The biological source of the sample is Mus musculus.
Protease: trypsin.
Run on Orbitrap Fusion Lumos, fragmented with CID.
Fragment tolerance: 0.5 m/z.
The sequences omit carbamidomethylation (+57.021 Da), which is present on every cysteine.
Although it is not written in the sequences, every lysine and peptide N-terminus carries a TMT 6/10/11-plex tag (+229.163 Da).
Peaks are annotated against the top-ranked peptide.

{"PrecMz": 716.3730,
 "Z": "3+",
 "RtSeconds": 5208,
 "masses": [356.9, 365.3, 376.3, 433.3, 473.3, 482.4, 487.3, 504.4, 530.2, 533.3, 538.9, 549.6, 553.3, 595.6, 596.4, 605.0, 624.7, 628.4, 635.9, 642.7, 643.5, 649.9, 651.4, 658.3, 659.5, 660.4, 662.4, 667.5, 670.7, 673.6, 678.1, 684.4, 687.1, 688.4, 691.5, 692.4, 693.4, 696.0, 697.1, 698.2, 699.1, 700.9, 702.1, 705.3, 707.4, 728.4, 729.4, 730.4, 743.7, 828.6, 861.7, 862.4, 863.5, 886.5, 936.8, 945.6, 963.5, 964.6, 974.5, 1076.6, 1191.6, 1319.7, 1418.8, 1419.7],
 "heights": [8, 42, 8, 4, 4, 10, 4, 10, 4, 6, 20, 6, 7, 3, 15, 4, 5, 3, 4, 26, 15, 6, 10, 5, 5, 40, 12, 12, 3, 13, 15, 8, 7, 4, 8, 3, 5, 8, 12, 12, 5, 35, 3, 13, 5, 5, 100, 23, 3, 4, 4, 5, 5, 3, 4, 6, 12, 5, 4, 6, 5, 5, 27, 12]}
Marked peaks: {"y2": 504.4, "y4": 729.4, "y4^2+": 365.3, "y5": 828.6, "y11^2+": 743.7, "b3": 533.3, "b4": 662.4, "b7": 963.5, "b7^2+": 482.4, "b8": 1076.6, "b8^2+": 538.9, "b9": 1191.6, "b9^2+": 596.4, "b10": 1319.7, "b10^2+": 660.4, "b11": 1418.8, "b14^2+": 886.5, "b7-H2O": 945.6, "b7-H2O^2+": 473.3, "b10-H2O^2+": 651.4, "b11-H2O^2+": 700.9, "y4 iso1": 730.4, "b7 iso1": 964.6, "b11 iso1": 1419.7}
Candidates, best first: {"SSEEGPM(+15.99)LDQVPQQK": "99%"}
Modified residues: oxidation on M7; Chemical formula: C85[13C]8H153N21[15N]2O32S; Precursor mass error: -0.5 ppm; Cleavages seen: 9 of 14; Measured neutral mass: 2146.097 Da; Order taken from the database: S1-E3, G5-M7, P12-Q13